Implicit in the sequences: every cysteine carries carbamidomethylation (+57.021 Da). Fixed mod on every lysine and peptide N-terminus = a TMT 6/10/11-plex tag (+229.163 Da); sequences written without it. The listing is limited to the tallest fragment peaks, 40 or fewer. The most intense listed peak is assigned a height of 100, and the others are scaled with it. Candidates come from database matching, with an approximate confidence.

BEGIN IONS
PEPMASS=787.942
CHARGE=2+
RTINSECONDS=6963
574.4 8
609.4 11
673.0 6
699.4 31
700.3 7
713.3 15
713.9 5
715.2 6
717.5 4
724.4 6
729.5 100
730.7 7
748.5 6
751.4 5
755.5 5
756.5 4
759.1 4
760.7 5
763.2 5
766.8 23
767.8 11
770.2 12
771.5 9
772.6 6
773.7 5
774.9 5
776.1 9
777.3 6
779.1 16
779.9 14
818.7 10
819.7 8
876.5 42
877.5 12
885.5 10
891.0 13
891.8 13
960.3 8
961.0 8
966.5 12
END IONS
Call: GPPQGPLPGAENIV
Confidence: toss-up, 60%
Alternatives: other (toss-up, 40%)
Neutral mass: 1573.869 Da
Peak assignments: 609.4 b4 | 699.4 y7 | 700.3 y7 iso1 | 779.1 parent-H2O²⁺ | 876.5 b7 | 877.5 b7 iso1 | 966.5 y10

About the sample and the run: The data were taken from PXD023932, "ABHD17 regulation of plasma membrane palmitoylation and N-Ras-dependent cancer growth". The sample was sourced from Homo sapiens. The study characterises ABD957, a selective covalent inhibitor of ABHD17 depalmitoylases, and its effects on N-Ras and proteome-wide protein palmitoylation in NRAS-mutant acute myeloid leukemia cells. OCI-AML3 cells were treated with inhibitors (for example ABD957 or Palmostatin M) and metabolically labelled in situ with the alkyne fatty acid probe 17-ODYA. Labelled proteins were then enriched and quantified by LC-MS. Sample conditions: strain: OCI-AML3; material: cells. The sample was digested using trypsin. How were the ions fragmented? By CID. Fragment m/z values are accurate only to about 0.5.